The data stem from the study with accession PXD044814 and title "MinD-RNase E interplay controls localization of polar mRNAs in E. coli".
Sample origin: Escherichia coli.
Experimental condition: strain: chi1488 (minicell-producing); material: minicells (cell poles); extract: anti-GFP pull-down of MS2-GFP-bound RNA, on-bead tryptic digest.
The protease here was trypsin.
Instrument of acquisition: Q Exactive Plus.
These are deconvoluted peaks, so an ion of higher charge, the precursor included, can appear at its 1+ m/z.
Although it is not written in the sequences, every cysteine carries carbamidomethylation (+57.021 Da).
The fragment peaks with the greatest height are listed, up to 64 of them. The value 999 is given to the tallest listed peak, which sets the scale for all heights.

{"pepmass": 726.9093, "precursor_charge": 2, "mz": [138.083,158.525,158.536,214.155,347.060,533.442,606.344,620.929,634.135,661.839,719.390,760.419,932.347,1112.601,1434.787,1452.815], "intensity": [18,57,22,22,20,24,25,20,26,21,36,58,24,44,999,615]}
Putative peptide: QLVSHKAIMVNGR, probability 0.90
Modifications: none; Precursor mass error: +0.6 ppm; Intensity explained: 38%; Bond coverage: 3 of 12; Source protein: Small ribosomal subunit protein uS4 (rpsD, P0A7W0); Order not fixed by the main ion series: Q1-L2, S4-K6, A7-R13
Interpreted peaks:
214.155	a2
606.344	y11^2+
760.419	y7
1112.601	y10
1452.815	p